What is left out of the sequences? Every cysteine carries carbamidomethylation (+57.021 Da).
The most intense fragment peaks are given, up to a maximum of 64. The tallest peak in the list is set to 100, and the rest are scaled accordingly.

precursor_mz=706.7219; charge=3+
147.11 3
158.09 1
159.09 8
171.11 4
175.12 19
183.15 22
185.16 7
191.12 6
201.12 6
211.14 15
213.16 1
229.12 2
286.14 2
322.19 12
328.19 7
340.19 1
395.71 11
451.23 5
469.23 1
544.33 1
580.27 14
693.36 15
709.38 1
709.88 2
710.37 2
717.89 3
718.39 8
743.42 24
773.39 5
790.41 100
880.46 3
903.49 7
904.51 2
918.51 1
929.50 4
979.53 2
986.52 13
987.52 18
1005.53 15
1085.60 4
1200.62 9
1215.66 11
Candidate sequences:
1. KILFEETGSPLIPLEEFR - 90%
Mods: none
Elemental formula: C99H156N22O29
Calculated monoisotopic mass: 2117.1409 Da
Intensity explained: 72%
Cleavages seen: 8 of 17
Peaks accounted for: 158.09 -> y1-NH3+ | 175.12 -> y1+ | 183.15 -> PL-CO internal | 211.14 -> PL internal | 322.19 -> y2+ | 340.19 -> PLE internal | 395.71 -> y6++ | 451.23 -> y3+ | 469.23 -> PLEE internal | 580.27 -> y4+ | 693.36 -> y5+ | 773.39 -> y6-NH3+ | 790.41 -> y6+ | 903.49 -> y7+ | 986.52 -> y17-H2O++ | 987.52 -> b9-H2O+ | 1005.53 -> b9+ | 1215.66 -> b11+

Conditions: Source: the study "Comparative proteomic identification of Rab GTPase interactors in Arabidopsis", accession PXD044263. The analysed material came from Arabidopsis thaliana. Sample conditions: strain: Col-0; material: roots; treatment: naphthyl acetic acid; dose: 5 µM; time: 3 days after treatment (17 days growth); medium: 0.3x Murashige and Skoog, 1% sucrose, liquid; extract: anti-GFP co-immunoprecipitation of crosslinked microsomes. The peptides come from proteins digested with trypsin. What were the spectra measured on? Q Exactive.